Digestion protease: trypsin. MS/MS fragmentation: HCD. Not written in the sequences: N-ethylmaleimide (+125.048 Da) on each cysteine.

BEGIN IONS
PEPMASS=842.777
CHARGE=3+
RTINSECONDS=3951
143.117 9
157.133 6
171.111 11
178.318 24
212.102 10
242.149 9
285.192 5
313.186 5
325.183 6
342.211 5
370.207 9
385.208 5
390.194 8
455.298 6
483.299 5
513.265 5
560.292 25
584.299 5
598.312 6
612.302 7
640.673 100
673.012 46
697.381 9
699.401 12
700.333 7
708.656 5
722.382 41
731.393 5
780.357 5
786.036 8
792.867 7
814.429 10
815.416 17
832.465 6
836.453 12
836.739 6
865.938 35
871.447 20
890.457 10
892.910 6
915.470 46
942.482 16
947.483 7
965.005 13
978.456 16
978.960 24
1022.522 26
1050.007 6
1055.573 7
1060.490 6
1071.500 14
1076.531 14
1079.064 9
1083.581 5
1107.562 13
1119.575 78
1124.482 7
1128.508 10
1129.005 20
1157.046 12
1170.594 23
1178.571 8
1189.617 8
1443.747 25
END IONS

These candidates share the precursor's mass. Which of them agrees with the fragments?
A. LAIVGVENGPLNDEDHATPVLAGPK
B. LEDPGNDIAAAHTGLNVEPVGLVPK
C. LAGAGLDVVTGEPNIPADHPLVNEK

Choice C, LAGAGLDVVTGEPNIPADHPLVNEK. Match counts for b and y ions: 1 for A, 0 for B and 21 for C.

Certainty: 0.99
Interpreted peaks:
GL-CO internal: 143.117
a2: 157.133
GL internal: 171.111
PN internal: 212.102
b3: 242.149
a4: 285.192
b4: 313.186
PNI internal: 325.183
a5: 342.211
b5: 370.207
GLDV internal: 385.208
y3: 390.194
a6: 455.298
b6: 483.299
y10++: 560.292
b7: 598.312
b8: 697.381
y6: 699.401
y13++: 722.382
y15++: 815.416
y7: 836.453
y16++: 865.938
y17++: 915.470
y18++: 965.005
y9: 1022.522
a12: 1055.573
y20++: 1079.064
b12: 1083.581
y21++: 1107.562
y10: 1119.575
y13: 1443.747